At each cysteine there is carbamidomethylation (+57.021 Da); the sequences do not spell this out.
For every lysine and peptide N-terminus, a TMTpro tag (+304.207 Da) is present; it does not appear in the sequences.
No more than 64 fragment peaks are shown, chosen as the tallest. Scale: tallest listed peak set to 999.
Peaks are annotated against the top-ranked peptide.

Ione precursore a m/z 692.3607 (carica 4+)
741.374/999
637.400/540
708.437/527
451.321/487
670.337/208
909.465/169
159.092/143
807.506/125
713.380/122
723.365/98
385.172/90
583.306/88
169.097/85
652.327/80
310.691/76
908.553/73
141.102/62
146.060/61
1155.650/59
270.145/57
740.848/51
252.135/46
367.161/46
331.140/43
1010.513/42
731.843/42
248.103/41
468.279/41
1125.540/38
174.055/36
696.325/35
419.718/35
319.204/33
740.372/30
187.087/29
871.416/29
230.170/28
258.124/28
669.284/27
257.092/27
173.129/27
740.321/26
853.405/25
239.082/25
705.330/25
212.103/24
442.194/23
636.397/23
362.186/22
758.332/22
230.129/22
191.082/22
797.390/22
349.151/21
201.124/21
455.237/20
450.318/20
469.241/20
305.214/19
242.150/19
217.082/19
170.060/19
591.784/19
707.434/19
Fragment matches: y1 at 451.321; y2 at 637.400; y2(2+) at 319.204; y3 at 708.437; y4 at 807.506; y5 at 908.553; y7 at 1155.650; b1 at 468.279; b2 at 583.306; b3 at 670.337; b4 at 741.374; b6 at 909.465; b7 at 1010.513; b8 at 1125.540; y2-17(2+) at 310.691; b3-18 at 652.327; b4-18 at 723.365; a4 at 713.380; internal-AP-28 at 141.102; internal-AP at 169.097; internal-TV-28 at 173.129; internal-TV at 201.124; internal-TD at 217.082; internal-AW-28 at 230.129; internal-ALG at 242.150; internal-GW[Trp->Kynurenin] at 248.103; internal-PAT-18 at 252.135; internal-AW at 258.124; internal-PAT at 270.145; internal-GW[Trp->Kynurenin]T-18 at 331.140; internal-GW[Trp->Kynurenin]T at 349.151; internal-PATD at 385.172; internal-PATDG at 442.194; W immonium at 159.092; tag ion at 305.214
Likeliest peptide: YDSAPATDGSGTALGW[Trp->Kynurenin]TVAWK
ID confidence: 0.85
Mods: oxidation to kynurenine on W16 | Error: -0.7 ppm | Share of listed intensity explained: 85% | Protein: Streptavidin (P22629) | Position in protein: 84-104 | Order not shown by the fragments: P5-A6, G9-L14, G15-W16

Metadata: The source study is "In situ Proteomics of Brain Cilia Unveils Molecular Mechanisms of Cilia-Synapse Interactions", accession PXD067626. The material is from Mus musculus. Sample conditions: extract: streptavidin-enriched biotinylated proteins; fraction: fraction 8. Enzymatic digestion was performed using trypsin. Spectra were acquired by HCD fragmentation.